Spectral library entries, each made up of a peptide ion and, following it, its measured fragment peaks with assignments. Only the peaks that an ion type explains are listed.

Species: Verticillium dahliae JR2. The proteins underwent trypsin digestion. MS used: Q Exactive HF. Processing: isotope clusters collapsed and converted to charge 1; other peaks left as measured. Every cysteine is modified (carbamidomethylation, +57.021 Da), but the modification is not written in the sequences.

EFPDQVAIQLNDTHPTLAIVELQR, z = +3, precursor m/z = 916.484
213.087	149	internal PD
242.150	37	internal IQ
249.123	134	a2
341.146	380	internal PDQ
416.263	27	y3
440.214	48	internal PDQV
511.251	115	internal PDQVA
644.365	35	y5
757.455	38	y6
828.494	50	y7
924.498	53	y16^2+
1008.041	111	y18-NH3^2+
1066.087	120	y19^2+
1139.676	999	y10
1236.161	60	y22^2+
1276.735	80	y11
1377.761	40	y12
1830.967	365	y16-NH3
1961.077	279	y17
2032.128	555	y18
Conf.: 0.99